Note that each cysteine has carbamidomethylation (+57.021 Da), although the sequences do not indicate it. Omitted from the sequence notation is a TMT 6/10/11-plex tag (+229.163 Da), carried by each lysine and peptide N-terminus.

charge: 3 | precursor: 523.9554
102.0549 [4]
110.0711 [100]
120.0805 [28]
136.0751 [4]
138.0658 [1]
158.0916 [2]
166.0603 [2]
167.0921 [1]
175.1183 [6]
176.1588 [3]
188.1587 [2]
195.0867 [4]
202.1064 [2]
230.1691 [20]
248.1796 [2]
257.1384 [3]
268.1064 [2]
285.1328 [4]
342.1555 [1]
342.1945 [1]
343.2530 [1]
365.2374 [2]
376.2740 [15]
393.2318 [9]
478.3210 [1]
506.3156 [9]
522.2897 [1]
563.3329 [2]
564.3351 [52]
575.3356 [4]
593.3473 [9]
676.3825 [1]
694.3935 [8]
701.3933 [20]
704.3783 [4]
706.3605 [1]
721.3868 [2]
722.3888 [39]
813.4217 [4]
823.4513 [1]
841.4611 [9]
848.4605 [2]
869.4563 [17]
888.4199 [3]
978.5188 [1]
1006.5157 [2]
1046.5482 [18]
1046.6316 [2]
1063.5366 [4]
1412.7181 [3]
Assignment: YISEFHGMK
Confidence in the match: 99%
PTMs: only the fixed ones | Calculated mass: 1568.8427 Da | Intensity explained: 86% | Bonds covered: 8 of 8 | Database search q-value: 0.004 | Neutral mass: 1568.844 Da | Specificity: one end was not made by the enzyme | Residues the ladder does not order: none
Peak annotations:
immonium E: 102.0549
immonium H: 110.0711
immonium F: 120.0805
immonium Y: 136.0751
internal HG-CO: 167.0921
internal HG: 195.0867
whole tag: 230.1691
internal FH-CO: 257.1384
internal FH: 285.1328
internal FHG: 342.1555
a1: 365.2374
y1: 376.2740
b1: 393.2318
a2: 478.3210
b2: 506.3156
y3: 564.3351
b3-H2O: 575.3356
b3: 593.3473
a4: 694.3935
y4: 701.3933
b4-H2O: 704.3783
b4: 722.3888
a5: 841.4611
y5: 848.4605
b5: 869.4563
a6: 978.5188
b6: 1006.5157
b7: 1063.5366

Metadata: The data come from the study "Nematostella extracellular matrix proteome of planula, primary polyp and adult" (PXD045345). Species: Nematostella vectensis. The sample: material: decellularized mesoglea (extracellular matrix). The digestion used trypsin. Source instrument: Q Exactive.